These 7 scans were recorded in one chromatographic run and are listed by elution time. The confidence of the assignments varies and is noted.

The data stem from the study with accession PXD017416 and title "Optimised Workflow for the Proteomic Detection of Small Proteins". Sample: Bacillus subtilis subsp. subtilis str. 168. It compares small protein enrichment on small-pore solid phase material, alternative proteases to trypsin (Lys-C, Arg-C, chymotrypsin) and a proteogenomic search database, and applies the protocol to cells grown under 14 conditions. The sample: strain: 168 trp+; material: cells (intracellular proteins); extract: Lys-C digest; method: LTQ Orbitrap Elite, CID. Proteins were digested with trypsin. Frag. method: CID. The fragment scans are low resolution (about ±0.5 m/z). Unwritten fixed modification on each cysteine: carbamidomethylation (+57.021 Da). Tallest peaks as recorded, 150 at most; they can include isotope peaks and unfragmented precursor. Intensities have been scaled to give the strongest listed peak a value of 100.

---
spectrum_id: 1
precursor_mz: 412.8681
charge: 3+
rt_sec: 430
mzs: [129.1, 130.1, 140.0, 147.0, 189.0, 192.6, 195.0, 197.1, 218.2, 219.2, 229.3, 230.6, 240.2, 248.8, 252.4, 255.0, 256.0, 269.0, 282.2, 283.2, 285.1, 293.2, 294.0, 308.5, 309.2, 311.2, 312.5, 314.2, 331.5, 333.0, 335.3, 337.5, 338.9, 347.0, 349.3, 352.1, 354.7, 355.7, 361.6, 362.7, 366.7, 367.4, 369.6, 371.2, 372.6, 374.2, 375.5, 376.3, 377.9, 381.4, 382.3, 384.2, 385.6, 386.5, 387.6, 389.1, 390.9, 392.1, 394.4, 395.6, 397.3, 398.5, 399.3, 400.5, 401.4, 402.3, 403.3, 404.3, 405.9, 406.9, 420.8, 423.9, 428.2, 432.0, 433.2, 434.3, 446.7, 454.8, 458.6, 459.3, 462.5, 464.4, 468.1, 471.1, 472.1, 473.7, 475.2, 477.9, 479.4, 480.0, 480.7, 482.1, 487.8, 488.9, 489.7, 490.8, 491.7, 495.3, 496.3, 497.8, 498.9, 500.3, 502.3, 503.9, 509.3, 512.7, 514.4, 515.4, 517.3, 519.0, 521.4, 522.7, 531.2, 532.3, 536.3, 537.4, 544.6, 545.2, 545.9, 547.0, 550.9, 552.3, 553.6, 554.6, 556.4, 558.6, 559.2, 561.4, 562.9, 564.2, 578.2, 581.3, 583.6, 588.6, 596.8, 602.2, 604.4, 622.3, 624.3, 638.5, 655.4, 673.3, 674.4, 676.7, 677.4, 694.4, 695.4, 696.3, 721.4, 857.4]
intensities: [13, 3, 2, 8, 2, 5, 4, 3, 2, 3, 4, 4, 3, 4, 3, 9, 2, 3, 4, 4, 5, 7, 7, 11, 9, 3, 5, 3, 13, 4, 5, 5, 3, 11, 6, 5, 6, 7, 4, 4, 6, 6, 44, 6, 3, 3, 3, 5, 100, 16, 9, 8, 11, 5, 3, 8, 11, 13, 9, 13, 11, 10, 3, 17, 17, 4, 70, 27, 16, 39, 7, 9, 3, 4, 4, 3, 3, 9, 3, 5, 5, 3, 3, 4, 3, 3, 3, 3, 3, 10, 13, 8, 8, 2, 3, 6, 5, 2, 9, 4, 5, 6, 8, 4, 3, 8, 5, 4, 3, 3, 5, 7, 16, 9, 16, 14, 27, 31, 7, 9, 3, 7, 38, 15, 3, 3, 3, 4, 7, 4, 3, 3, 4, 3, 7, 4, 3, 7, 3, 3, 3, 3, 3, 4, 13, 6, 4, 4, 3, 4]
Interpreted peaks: none made
ID: none found

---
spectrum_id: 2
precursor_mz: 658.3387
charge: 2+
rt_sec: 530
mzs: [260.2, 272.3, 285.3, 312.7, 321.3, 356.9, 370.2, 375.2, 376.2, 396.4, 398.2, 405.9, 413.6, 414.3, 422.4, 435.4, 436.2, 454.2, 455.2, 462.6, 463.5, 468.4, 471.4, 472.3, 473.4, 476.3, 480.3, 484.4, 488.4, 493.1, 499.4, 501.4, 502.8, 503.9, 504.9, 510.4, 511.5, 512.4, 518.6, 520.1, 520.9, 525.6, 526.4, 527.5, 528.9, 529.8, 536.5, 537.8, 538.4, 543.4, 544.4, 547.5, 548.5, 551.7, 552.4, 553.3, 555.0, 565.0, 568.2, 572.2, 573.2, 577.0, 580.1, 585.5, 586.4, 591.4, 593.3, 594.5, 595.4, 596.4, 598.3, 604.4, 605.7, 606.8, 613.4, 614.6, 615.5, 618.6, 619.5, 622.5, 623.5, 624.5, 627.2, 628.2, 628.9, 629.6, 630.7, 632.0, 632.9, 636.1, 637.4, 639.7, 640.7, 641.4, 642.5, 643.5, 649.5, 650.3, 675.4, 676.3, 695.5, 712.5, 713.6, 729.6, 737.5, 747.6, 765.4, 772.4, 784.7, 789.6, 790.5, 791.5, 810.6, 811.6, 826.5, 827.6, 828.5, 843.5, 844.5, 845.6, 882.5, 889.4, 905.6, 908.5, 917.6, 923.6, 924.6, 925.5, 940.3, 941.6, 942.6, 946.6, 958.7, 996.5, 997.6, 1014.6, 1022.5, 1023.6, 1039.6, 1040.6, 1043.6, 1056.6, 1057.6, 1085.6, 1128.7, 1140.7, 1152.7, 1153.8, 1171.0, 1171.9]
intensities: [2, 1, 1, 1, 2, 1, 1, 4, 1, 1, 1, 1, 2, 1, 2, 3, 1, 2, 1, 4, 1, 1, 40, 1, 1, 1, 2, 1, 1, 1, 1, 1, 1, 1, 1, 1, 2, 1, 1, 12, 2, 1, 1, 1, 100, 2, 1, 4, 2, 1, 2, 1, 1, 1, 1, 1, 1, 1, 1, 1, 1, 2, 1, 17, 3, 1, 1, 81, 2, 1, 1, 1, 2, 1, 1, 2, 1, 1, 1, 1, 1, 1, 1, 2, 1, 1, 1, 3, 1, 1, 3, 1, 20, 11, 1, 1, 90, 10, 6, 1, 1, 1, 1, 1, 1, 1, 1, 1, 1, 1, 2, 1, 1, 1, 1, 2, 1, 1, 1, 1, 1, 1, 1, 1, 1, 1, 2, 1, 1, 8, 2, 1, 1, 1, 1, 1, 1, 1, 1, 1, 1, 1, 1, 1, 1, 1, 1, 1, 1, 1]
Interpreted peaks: 375.2 y3, 675.4 y6, 641.4 b5, 321.3 b5^2+, 941.6 b8, 471.4 b8^2+, 528.9 b9^2+, 585.5 b10^2+, 520.1 b9-H2O^2+ or b9-NH3^2+, 649.5 parent-H2O^2+, 376.2 y3 iso1, 642.5 b5 iso1, 676.3 y6 iso1, 942.6 b8 iso1
ID: NVRRDANDDLK (prob. 0.99)
Modified residues: none
Precursor mass error: -0.9 ppm
Bond coverage: 4 of 10
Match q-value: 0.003

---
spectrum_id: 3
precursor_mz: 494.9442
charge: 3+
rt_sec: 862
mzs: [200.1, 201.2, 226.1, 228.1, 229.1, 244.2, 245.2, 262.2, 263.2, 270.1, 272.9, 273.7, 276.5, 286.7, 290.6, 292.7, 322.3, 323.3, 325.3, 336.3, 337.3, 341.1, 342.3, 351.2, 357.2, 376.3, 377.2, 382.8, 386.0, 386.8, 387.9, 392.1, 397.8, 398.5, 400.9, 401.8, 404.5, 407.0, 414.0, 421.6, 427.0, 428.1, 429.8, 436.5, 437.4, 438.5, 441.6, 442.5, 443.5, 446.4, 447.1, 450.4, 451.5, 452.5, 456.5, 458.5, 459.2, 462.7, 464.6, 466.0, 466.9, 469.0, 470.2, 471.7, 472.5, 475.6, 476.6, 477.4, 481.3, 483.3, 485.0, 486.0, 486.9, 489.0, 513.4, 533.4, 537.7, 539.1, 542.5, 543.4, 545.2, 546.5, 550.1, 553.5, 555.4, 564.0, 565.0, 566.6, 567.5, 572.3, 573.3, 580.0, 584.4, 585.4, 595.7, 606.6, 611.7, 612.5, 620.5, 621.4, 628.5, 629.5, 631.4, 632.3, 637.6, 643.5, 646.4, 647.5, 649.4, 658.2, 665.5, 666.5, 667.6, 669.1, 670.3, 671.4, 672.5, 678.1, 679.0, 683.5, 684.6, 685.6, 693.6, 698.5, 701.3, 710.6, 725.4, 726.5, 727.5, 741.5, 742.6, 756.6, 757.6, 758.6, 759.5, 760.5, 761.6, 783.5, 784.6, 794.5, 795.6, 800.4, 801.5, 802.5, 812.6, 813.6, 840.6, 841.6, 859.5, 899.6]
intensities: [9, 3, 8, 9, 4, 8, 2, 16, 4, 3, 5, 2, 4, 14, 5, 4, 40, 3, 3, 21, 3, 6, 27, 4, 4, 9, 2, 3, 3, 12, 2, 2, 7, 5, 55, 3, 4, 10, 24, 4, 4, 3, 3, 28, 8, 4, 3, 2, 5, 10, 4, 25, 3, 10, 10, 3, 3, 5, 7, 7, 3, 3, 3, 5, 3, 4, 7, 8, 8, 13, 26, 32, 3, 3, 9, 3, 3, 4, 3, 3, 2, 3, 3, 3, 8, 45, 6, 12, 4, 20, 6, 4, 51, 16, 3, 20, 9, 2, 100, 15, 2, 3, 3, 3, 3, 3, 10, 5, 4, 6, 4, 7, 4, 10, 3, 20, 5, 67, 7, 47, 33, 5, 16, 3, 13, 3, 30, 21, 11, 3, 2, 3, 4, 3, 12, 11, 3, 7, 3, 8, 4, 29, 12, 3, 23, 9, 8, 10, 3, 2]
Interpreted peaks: none made
ID: not identified

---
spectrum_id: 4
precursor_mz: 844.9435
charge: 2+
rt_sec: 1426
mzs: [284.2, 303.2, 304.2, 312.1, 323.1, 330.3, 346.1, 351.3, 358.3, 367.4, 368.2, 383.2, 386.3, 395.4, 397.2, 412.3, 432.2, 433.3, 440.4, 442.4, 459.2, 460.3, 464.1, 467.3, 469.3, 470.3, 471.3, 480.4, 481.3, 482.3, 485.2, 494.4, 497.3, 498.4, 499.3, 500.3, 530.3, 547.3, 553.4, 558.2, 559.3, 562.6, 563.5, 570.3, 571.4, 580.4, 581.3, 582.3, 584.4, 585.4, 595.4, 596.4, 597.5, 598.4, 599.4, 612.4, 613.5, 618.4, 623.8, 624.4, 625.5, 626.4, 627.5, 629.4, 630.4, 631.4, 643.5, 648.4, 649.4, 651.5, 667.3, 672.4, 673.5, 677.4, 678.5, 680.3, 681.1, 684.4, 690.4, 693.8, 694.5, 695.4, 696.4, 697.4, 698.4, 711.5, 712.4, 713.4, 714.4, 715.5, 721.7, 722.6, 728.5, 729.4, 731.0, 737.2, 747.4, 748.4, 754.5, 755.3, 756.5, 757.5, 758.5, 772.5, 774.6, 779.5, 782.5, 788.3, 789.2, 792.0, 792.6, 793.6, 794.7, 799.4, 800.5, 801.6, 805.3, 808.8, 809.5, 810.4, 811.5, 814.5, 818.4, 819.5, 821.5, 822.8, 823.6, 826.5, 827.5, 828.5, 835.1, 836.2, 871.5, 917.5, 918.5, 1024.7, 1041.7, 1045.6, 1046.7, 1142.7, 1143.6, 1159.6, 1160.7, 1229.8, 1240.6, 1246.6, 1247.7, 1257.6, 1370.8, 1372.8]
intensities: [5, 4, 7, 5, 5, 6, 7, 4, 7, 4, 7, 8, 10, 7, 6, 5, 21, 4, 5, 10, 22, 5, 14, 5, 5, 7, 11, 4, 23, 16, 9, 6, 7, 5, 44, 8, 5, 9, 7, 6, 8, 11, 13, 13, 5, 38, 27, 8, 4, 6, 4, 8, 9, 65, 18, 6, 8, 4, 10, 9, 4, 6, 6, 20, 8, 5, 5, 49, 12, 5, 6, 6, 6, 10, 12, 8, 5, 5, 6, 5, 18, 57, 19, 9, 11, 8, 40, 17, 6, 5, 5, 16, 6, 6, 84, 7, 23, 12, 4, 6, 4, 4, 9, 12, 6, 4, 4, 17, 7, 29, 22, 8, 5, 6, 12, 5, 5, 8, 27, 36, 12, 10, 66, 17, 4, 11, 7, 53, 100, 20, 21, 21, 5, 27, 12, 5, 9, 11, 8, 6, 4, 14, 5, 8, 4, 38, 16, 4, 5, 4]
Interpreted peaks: 303.2 y2, 432.2 y3, 547.3 y4, 648.4 y5, 747.4 y6, 818.4 y7, 917.5 y8, 459.2 y8^2+, 1045.6 y9, 1159.6 y10, 580.4 y10^2+, 1246.6 y11, 623.8 y11^2+, 731.0 y13^2+, 330.3 b3, 772.5 b7, 871.5 b8, 1041.7 b10, 1142.7 b11, 1257.6 b12, 312.1 b3-H2O, 626.4 b6-H2O, 754.5 b7-H2O, 755.3 b7-NH3, 1240.6 b12-NH3, 836.2 parent-H2O^2+, 433.3 y3 iso1, 649.4 y5 iso1, 748.4 y6 iso1, 819.5 y7 iso1, 918.5 y8 iso1, 1046.7 y9 iso1, 1143.6 b11 iso1, 1160.7 y10 iso1, 1247.7 y11 iso1
ID: LDTISNQVAVTDERK (prob. 0.99)
Modified residues: none
Precursor mass error: -1.0 ppm
Bond coverage: 12 of 14
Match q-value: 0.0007

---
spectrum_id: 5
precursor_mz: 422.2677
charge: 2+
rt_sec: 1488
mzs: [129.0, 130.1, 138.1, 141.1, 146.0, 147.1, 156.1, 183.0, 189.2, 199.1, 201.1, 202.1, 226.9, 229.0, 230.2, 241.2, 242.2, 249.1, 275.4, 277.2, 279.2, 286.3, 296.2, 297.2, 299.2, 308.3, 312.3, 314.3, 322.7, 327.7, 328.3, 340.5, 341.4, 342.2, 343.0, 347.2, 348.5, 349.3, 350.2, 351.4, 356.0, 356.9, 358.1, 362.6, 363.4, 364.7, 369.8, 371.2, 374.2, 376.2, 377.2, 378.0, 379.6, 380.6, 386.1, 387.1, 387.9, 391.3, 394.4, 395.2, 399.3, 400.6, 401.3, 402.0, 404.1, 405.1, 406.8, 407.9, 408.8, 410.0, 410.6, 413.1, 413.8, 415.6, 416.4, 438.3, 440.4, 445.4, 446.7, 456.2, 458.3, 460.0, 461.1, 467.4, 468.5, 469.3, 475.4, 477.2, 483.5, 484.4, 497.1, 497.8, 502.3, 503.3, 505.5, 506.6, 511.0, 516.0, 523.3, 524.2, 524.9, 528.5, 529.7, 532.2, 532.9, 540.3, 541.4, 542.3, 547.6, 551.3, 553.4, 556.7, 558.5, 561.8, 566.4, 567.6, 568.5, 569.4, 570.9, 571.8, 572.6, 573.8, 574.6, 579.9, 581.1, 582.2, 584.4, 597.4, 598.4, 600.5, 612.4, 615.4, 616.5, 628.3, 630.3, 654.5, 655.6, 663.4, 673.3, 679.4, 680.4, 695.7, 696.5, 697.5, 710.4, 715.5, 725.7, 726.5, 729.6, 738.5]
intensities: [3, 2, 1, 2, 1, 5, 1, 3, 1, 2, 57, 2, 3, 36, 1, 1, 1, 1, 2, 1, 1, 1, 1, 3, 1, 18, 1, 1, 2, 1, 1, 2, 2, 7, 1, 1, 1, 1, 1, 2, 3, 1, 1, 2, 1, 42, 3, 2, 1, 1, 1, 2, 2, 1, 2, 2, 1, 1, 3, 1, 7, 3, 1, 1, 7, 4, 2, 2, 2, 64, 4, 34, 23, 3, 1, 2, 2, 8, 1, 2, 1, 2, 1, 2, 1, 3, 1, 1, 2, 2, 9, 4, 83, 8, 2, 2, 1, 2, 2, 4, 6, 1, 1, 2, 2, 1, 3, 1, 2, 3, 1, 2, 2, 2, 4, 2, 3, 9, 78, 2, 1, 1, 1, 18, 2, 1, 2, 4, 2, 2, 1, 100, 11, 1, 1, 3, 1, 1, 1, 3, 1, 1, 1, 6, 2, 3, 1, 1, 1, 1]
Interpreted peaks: 147.1 y1, 445.4 y4, 502.3 y5, 615.4 y6, 308.3 y6^2+, 364.7 y7^2+, 229.0 b2, 342.2 b3, 399.3 b4, 569.4 b6, 697.5 b7, 484.4 y5-H2O, 597.4 y6-H2O, 551.3 b6-H2O, 679.4 b7-H2O, 201.1 a2, 541.4 a6, 413.1 parent-H2O^2+, 503.3 y5 iso1, 598.4 y6-H2O iso1, 616.5 y6 iso1
ID: DLLGGLKK (prob. 0.95)
Modified residues: none
Precursor mass error: -2.0 ppm
Bond coverage: 6 of 7
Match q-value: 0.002

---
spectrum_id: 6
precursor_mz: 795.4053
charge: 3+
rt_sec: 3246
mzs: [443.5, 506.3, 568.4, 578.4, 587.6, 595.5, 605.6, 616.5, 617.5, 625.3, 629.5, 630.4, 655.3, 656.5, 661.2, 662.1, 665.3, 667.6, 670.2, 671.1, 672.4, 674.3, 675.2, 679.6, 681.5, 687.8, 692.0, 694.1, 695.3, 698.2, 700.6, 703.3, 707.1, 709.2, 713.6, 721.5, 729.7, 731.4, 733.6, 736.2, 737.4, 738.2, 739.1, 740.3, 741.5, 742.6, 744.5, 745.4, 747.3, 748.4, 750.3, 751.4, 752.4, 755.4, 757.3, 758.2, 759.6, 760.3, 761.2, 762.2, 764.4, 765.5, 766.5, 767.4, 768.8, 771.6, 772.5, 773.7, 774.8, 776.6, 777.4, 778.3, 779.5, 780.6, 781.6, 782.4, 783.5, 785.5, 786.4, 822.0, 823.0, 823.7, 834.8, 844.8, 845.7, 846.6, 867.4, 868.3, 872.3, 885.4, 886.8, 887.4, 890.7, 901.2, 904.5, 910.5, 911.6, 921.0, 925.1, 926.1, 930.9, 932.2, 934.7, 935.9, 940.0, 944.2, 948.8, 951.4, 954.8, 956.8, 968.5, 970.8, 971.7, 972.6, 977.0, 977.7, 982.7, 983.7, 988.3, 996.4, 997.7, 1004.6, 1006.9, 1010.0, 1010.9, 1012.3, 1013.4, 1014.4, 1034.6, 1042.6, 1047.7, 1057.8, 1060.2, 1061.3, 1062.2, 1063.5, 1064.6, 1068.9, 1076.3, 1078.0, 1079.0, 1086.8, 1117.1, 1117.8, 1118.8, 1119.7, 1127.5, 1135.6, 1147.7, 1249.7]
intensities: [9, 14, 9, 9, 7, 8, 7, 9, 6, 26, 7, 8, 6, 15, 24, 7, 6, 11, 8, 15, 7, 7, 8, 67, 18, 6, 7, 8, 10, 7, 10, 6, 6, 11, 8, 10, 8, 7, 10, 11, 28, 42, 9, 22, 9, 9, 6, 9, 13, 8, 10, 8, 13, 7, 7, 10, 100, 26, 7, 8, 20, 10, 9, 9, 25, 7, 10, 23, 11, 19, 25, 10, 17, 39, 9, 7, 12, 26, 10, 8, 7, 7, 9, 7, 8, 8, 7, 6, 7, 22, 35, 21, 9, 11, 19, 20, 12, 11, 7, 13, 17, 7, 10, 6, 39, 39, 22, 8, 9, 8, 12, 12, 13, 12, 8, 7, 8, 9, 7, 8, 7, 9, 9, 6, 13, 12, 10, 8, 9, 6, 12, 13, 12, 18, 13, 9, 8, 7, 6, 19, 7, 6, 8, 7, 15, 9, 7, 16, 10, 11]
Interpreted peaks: 506.3 y6, 740.3 y8, 910.5 y10, 1249.7 y13, 983.7 y19^2+, 695.3 b5, 1034.6 b8, 1135.6 b9, 681.5 b11^2+, 738.2 b12^2+, 940.0 b16^2+, 968.5 b17^2+, 1047.7 b19^2+, 904.5 b15^2+ or b7-NH3, 911.6 y10 iso1
ID: RFDYLPEITPELLGYAGSAGSK (prob. 0.99)
Modified residues: none
Precursor mass error: -5.0 ppm
Bond coverage: 10 of 21
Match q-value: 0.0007

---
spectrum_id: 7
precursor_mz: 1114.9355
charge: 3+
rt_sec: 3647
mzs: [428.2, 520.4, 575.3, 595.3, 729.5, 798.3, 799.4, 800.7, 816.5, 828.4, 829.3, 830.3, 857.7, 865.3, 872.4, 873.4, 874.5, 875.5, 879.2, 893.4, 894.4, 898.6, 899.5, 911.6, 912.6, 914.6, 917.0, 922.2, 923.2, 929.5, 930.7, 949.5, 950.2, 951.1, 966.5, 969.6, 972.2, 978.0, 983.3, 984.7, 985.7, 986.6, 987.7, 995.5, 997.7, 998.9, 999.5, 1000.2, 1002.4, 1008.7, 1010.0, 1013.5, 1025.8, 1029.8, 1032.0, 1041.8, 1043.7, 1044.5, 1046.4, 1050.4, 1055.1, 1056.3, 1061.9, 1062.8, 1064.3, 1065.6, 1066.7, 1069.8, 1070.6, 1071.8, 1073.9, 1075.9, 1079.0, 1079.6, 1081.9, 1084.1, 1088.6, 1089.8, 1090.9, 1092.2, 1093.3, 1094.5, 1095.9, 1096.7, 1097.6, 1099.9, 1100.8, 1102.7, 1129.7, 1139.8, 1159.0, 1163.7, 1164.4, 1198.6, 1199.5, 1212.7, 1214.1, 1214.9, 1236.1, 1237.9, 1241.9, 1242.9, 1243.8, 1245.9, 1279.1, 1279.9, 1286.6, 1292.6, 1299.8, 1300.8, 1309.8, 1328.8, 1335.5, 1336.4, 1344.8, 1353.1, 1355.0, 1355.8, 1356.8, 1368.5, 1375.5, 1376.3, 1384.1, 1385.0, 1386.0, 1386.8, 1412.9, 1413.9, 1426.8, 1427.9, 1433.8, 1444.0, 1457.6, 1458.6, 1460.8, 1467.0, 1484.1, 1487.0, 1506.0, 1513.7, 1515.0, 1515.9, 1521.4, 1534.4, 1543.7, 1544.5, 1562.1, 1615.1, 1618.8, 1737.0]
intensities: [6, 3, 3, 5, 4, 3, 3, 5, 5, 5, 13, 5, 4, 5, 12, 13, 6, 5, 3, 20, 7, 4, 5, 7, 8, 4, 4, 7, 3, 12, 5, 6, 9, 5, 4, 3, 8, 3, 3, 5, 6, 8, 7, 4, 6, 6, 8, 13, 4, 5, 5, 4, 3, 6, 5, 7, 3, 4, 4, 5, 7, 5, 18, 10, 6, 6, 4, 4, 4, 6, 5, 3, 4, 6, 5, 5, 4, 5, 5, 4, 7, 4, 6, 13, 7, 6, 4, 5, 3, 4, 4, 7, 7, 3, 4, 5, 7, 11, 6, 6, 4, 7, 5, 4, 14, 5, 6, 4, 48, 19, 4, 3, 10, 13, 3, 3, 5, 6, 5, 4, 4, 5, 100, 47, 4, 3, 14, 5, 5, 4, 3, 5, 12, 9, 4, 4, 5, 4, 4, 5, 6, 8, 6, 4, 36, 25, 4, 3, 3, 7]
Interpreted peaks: none made
ID: no peptide assigned